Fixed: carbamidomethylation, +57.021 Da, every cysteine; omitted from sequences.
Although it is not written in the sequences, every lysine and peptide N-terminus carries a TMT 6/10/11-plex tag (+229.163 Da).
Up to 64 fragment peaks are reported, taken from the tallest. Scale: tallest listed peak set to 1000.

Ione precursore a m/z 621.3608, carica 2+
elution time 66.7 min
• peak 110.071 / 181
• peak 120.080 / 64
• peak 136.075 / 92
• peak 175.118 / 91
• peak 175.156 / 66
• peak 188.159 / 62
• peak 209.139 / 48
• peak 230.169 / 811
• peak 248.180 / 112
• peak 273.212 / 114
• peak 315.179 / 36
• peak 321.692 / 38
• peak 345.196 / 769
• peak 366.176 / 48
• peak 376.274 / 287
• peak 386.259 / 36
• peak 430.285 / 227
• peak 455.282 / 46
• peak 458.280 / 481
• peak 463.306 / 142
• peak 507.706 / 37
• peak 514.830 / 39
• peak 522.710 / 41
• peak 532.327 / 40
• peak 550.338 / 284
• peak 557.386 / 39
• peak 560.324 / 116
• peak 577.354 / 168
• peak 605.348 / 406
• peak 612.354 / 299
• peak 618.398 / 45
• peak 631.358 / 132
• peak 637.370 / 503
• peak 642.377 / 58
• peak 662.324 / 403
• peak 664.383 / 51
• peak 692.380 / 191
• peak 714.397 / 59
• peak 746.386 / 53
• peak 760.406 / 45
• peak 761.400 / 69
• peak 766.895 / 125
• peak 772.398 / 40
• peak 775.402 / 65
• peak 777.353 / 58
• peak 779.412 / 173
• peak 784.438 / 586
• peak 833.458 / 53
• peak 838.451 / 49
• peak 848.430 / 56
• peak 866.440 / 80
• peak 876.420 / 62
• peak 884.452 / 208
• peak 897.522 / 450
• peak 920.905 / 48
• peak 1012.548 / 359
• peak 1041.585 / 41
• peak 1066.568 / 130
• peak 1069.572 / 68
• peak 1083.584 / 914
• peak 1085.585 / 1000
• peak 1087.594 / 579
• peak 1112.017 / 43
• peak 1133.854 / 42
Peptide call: DLFSSSK
Confidence: very high
Other candidates: none close
Mods: only the fixed ones; Elemental formula: C50[13C]8H94N10[15N]2O17; Calculated mass: 1240.7069 Da; Error: +0.1 ppm; Explained intensity: 51%; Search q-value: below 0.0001; From protein: Serpin domain-containing protein (SERPINB1, A0ABI7ZJH1); Neutral mass: 1240.707 Da; Stretches of unproven order: none
Assignments: 376.274 [y1], 463.306 [y2], 550.338 [y3], 637.370 [y4], 784.438 [y5], 897.522 [y6], 345.196 [b1], 458.280 [b2], 605.348 [b3], 692.380 [b4], 779.412 [b5], 866.440 [b6], 532.327 [y3-18], 761.400 [b5-18], 848.430 [b6-18], 430.285 [a2], 577.354 [a3], 664.383 [a4], 838.451 [a6], 612.354 [precursor-18^2+], 120.080 [Imm-F], 230.169 [tag ion]

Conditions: Sample source (organism): Felis catus. Conditions of this sample: material: kidney cortex. The proteins underwent trypsin digestion. Which instrument? Orbitrap Fusion Lumos.